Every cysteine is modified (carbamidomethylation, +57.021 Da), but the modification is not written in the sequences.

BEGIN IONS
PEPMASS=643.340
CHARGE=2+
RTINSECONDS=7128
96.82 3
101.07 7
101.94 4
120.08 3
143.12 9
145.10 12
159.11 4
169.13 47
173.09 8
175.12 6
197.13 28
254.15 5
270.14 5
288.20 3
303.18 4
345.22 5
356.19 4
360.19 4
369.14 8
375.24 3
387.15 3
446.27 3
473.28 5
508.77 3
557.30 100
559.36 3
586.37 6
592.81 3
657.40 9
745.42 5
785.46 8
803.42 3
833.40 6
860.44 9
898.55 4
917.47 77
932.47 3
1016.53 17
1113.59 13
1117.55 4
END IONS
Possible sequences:
* TAPVGGS[+27.9949]ELASLR, 90%
Monoisotopic mass: 1284.6674 Da
Bonds covered: 11 of 12
Stretches of unproven order: S7-E8
Peak assignments:
* 145.10 = a2
* 169.13 = int(PV-CO)
* 173.09 = b2
* 175.12 = y1
* 197.13 = int(PV)
* 254.15 = int(PVG)
* 270.14 = b3
* 288.20 = y2
* 375.24 = y3
* 446.27 = y4
* 508.77 = y10(2+)
* 557.30 = y11(2+)
* 559.36 = y5
* 592.81 = y12(2+)
* 803.42 = y7
* 860.44 = y8
* 917.47 = y9
* 1016.53 = y10
* 1113.59 = y11

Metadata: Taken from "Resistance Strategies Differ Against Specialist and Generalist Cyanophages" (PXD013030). Sample conditions: organism: Synechococcus; treatment: cyanophage infection. Proteins were digested with trypsin. Mass spectrometer: Q Exactive. Fragmentation method: HCD.